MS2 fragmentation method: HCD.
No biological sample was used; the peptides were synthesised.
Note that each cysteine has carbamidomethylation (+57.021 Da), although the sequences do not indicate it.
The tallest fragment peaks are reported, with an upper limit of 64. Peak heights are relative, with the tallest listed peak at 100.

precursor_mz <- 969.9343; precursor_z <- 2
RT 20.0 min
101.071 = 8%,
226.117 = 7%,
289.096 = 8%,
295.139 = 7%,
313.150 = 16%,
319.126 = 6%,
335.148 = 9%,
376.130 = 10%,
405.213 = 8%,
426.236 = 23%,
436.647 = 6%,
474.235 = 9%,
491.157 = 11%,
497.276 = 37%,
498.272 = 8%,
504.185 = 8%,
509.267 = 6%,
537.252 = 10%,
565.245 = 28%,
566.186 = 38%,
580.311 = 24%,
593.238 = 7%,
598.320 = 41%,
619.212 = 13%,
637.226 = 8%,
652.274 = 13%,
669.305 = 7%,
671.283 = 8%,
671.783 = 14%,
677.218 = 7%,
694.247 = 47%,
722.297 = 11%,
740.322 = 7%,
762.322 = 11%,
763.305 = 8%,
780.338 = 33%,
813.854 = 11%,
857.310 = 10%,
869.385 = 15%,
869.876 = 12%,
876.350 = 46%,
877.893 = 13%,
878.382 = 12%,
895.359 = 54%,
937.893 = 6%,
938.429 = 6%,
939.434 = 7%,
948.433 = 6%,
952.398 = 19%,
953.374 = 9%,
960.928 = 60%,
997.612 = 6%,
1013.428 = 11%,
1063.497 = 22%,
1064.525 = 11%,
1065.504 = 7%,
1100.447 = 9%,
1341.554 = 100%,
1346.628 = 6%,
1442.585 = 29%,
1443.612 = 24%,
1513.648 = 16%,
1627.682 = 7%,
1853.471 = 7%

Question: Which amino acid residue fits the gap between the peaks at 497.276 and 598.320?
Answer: Measured gap 101.044 versus residue mass 101.048: a match to threonine (T).

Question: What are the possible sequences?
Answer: {"SPQLATPGSSHPGEEECR": "99%"}

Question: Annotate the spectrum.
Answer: {"y2": 335.15, "y4": 593.24, "y7": 876.35, "y8": 1013.43, "y9": 1100.45, "y12": 1341.55, "y12 2+": 671.28, "y13": 1442.59, "y14": 1513.65, "y15 2+": 813.85, "y16 2+": 877.89, "b3": 313.15, "b4": 426.24, "b5": 497.28, "b6": 598.32, "b11": 1063.50, "b14": 1346.63, "y16-NH3 2+": 869.39, "b3-H2O": 295.14, "b6-H2O": 580.31, "parent-H2O 2+": 960.93, "internal PQ": 226.12, "imm Q": 101.07}

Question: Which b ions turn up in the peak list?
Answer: b3, b4, b5, b6, b11 and b14.

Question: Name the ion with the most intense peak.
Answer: m/z 1341.554 = y12; the last 12 residues (PGSSHPGEEECR), charge 1+.